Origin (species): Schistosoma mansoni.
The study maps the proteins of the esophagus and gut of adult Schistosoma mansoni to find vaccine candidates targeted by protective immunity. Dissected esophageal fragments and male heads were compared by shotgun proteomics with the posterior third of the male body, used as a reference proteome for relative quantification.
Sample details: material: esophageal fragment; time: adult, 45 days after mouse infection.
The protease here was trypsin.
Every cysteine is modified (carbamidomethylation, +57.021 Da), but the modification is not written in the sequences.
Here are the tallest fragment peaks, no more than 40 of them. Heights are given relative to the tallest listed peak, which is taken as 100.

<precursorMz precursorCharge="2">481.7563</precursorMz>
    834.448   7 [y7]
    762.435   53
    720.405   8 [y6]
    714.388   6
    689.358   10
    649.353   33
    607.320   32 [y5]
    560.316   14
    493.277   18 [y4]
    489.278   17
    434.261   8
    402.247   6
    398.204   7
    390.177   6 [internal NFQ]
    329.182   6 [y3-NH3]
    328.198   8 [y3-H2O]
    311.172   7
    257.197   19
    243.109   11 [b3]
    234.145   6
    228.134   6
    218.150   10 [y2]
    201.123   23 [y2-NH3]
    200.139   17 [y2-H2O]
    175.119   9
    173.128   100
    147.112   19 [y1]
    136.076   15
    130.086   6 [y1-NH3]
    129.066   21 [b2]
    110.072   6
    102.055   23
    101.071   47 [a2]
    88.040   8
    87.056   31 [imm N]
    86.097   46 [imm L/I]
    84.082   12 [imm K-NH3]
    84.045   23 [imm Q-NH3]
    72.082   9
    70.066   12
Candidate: GANINFQAK, probability 99%
Mods: none; Mass error: -0.1 ppm; Matched intensity: 48%; Cleavages seen: 6 of 8; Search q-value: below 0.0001
Looks chimeric with: YDEESEEASNLR, 3+, precursor 481.21. Ions: y1 175.119, y3 402.247, y4 489.278, y5 560.316, y6 689.358